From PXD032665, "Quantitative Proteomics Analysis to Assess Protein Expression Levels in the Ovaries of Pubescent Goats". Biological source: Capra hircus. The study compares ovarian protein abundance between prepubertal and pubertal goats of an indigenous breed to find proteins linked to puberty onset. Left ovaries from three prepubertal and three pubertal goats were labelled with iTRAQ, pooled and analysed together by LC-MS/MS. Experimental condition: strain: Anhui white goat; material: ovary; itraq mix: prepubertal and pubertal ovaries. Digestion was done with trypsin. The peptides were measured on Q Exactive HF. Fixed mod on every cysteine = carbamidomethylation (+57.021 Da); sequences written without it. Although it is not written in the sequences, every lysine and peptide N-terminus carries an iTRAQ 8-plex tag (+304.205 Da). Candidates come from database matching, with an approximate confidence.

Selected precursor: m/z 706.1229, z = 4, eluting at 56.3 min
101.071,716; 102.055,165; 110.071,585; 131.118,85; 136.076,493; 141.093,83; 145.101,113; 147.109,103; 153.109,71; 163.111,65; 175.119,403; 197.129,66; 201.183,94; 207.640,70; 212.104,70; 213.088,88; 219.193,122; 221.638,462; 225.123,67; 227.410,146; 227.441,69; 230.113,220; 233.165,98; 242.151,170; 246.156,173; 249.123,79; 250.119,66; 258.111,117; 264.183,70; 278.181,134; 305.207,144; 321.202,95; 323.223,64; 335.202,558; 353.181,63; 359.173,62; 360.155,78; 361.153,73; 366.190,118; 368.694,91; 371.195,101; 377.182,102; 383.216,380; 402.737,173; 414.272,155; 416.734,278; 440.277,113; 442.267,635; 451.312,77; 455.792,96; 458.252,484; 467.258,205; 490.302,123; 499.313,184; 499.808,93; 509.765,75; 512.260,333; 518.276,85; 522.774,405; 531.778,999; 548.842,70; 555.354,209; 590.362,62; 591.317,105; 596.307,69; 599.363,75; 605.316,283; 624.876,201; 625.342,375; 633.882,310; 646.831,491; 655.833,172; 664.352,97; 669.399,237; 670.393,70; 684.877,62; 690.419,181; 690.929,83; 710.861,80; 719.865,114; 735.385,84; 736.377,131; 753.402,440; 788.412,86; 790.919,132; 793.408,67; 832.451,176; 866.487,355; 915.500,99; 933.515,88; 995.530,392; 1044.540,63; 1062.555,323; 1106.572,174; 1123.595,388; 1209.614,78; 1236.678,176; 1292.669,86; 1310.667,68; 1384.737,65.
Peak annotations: [(175.119, "y1 +R"), (246.156, "y2 +A"), (383.216, "y3 +H"), (512.260, "y4 +E"), (625.342, "y5 +L"), (753.402, "y6 +Q"), (866.487, "y7 +L"), (995.530, "y8 +E"), (1123.595, "y9 +Q"), (1236.678, "y10 +L"), (442.267, "b1 +H"), (221.638, "b1(2+)"), (555.354, "b2 +L"), (278.181, "b2(2+)"), (669.399, "b3 +N"), (335.202, "b3(2+)"), (832.451, "b4 +Y"), (416.734, "b4(2+)"), (933.515, "b5 +T"), (467.258, "b5(2+)"), (1062.555, "b6 +E"), (531.778, "b6(2+)"), (1209.614, "b7 +F"), (605.316, "b7(2+)"), (1310.667, "b8 +T"), (655.833, "b8(2+)"), (719.865, "b9(2+) +Q"), (793.408, "b10(2+) +F"), (366.190, "y3-NH3"), (735.385, "y6-H2O"), (736.377, "y6-NH3"), (368.694, "y6-NH3(2+)"), (1106.572, "y9-NH3"), (915.500, "b5-H2O"), (458.252, "b5-H2O(2+)"), (1044.540, "b6-H2O"), (522.774, "b6-H2O(2+)"), (596.307, "b7-H2O(2+)"), (1292.669, "b8-H2O"), (646.831, "b8-H2O(2+)"), (710.861, "b9-H2O(2+)"), (414.272, "a1"), (212.104, "internal-TQ-H2O"), (230.113, "internal-TQ"), (242.151, "internal-LQ"), (249.123, "internal-FT"), (258.111, "internal-QE"), (353.181, "internal-LQE-H2O"), (359.173, "internal-FTQ-H2O"), (371.195, "internal-LQE"), (377.182, "internal-FTQ"), (101.071, "imm(Q)"), (102.055, "imm(E)"), (110.071, "imm(H)"), (136.076, "imm(Y)")]
Top hit: HLNYTEFTQFLQELQLEHAR, 0.90
Bond coverage: 19 of 19
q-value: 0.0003
Protein's organism: Capra hircus
Precursor neutral mass: 2820.462 Da